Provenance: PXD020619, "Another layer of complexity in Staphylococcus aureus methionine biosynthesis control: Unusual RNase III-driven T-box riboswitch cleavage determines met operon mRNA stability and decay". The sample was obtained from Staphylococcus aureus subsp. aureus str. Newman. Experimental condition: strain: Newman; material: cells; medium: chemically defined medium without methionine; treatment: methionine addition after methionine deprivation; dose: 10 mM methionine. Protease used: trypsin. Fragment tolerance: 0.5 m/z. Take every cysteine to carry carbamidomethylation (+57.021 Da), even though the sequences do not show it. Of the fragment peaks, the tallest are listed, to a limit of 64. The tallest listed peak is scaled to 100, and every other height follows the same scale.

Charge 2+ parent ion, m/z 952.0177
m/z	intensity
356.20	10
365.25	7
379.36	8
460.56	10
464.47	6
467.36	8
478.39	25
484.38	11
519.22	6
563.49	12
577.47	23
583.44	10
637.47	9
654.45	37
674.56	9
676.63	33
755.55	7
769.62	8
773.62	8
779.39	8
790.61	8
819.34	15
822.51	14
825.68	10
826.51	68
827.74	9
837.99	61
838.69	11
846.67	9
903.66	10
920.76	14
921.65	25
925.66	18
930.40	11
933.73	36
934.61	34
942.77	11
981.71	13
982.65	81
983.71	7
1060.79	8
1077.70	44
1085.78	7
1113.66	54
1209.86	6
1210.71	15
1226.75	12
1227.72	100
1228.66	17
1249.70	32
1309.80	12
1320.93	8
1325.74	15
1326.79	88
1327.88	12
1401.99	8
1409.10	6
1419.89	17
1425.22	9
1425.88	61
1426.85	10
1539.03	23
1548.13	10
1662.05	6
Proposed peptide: IDK[+8.0142]IVVNMGVGDAVQNSK[+8.0142]
Conf.: 0.99
Also possible: none close
Mods: a heavy SILAC label on K3 and a heavy SILAC label on K18; Intensity explained: 75%; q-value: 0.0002; Source protein: Large ribosomal subunit protein uL5 (rplE, A6QJ80); Residues: 31-48; Neutral mass: 1902.021 Da; Order not shown by the fragments: I1-D2, S17-K18
Matched peaks:
mz,ion
356.20,y3
484.38,y4
583.44,y5
654.45,y6
769.62,y7
826.51,y8
925.66,y9
982.65,y10
1113.66,y11
1227.72,y12
1326.79,y13
1425.88,y14
1539.03,y15
837.99,y16(2+)
365.25,b3
478.39,b4
577.47,b5
676.63,b6
790.61,b7
921.65,b8
1077.70,b10
1249.70,b12
1320.93,b13
1419.89,b14
1662.05,b16
467.36,y4-NH3
637.47,y6-NH3
1209.86,y12-H2O
1210.71,y12-NH3
1309.80,y13-NH3
773.62,b7-NH3
903.66,b8-H2O
1060.79,b10-NH3
983.71,y10 iso1
1228.66,y12 iso1
1327.88,y13 iso1
1426.85,y14 iso1